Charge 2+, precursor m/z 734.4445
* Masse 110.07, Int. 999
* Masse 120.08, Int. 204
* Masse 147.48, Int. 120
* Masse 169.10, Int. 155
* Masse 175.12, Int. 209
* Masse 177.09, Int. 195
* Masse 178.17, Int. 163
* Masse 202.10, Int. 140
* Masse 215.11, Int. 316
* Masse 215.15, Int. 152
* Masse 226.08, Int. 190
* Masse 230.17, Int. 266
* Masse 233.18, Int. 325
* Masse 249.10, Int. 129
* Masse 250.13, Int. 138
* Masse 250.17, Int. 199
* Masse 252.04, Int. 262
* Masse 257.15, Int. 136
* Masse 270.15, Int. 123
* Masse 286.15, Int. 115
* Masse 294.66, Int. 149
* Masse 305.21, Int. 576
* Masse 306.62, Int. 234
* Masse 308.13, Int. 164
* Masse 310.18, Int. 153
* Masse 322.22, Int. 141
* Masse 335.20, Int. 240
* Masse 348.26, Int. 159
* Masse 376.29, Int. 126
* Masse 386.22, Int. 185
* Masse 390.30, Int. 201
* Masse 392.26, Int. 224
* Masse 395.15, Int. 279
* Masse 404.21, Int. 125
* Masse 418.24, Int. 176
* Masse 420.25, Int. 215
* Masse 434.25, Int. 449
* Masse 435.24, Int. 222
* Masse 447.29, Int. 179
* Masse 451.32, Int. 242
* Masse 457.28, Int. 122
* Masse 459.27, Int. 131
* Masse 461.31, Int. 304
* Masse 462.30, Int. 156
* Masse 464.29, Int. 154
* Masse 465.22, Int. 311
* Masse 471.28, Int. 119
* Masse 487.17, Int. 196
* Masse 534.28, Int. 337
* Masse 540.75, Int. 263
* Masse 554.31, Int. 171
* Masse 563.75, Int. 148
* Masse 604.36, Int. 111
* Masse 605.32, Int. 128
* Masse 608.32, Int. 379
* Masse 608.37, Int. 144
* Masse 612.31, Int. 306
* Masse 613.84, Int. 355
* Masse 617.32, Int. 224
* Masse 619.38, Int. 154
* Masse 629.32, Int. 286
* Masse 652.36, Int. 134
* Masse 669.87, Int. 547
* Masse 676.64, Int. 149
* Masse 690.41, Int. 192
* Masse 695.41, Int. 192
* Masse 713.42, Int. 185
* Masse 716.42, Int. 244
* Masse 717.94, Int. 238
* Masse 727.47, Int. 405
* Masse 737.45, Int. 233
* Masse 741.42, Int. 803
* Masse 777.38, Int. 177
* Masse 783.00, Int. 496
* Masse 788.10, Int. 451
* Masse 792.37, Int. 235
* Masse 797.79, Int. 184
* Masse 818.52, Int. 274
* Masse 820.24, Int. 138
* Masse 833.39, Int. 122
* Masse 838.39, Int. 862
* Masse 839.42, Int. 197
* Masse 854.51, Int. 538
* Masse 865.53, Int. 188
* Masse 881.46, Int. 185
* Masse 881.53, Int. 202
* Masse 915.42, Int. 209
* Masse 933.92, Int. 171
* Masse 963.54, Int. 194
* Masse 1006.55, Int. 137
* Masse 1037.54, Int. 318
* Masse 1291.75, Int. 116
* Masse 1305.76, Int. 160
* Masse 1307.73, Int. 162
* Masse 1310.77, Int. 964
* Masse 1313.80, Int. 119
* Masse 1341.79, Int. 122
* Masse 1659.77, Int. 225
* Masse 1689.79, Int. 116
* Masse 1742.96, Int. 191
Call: (tmtpro)-LGEHLYK(tmtpro)
Match confidence: 80%
Runners-up: nothing close
Neutral mass: 1466.874 Da
Peak assignments:
m/z 110.07: imm H
m/z 305.21: whole tag
m/z 390.30: a1
m/z 451.32: y1
m/z 604.36: b3
m/z 713.42: a4
m/z 727.47: y3
m/z 741.42: b4
m/z 854.51: b5

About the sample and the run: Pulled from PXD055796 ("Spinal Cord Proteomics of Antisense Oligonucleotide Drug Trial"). Taxon: Homo sapiens. Experimental condition: run type: fraction series; material: spinal cord tissue; extract: high-pH reversed-phase peptide fraction; fraction: 05. Proteolysis: trypsin. Recorded with HCD fragmentation (instrument: Orbitrap Astral).